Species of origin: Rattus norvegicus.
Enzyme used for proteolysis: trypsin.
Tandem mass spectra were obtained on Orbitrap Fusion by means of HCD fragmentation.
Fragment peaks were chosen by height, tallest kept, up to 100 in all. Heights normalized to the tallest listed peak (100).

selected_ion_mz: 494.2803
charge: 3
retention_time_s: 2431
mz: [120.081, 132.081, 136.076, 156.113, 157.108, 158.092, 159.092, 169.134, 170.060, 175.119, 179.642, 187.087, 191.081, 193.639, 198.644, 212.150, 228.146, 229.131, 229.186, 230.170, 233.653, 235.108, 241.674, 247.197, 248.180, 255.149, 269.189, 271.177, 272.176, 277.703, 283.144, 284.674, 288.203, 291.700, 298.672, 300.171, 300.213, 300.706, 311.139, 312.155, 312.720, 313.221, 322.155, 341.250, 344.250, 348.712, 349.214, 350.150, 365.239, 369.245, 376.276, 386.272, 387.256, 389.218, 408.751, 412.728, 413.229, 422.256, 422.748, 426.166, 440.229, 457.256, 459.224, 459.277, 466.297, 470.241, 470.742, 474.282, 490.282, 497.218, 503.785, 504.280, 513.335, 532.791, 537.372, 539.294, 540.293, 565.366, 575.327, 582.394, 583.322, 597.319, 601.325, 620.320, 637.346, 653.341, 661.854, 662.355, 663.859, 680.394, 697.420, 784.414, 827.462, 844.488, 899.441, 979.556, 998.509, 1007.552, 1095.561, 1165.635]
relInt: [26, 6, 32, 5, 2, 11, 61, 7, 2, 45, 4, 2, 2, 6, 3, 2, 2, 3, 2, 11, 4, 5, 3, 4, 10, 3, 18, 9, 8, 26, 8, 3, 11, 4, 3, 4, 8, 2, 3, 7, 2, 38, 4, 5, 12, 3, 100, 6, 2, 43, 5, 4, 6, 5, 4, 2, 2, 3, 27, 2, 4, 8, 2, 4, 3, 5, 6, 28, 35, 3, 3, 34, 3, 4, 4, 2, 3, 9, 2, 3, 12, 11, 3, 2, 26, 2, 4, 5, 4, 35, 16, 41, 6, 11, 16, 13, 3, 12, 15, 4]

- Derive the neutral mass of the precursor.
  It comes to 1479.819 Da, via (m/z − 1.00728) × 3.

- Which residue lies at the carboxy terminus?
  R = arginine.

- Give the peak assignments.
  175.119 -> y1, 288.203 -> y2, 474.282 -> y3, 637.346 -> y4, 784.414 -> y5, 899.441 -> y6, 998.509 -> y7, 1095.561 -> y8, 386.272 -> b1, 193.639 -> b1++, 582.394 -> b3, 291.700 -> b3++, 697.420 -> b4, 349.214 -> b4++, 844.488 -> b5, 422.748 -> b5++, 1007.552 -> b6, 504.280 -> b6++, 597.319 -> b7++, 157.108 -> y1-H2O, 158.092 -> y1-NH3, 271.177 -> y2-NH3, 457.256 -> y3-NH3, 229.131 -> y3-NH3++, 620.320 -> y4-NH3, 466.297 -> b2-NH3, 233.653 -> b2-NH3++, 565.366 -> b3-NH3, 680.394 -> b4-NH3, 827.462 -> b5-NH3, 979.556 -> a6, 272.176 -> WL-CO internal, 283.144 -> FY-CO internal, 300.171 -> WL internal, 311.139 -> FY internal, 312.155 -> PVD internal, 322.155 -> YW-CO internal, 350.150 -> YW internal, 426.166 -> DFY internal, 459.224 -> PVDF internal, 497.218 -> FYW internal, 120.081 -> F immonium, 136.076 -> Y immonium, 159.092 -> W immonium, 230.170 -> tag ion

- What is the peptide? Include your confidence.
  [TMT6plex]-RPVDFYWLR - 99%

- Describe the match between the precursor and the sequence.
  The deviation from the calculated m/z of 494.2803 is +0.1 ppm.

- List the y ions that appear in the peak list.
  y1, y2, y3, y4, y5, y6, y7 and y8.

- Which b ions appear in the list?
  b1, b3, b4, b5, b6 and b7.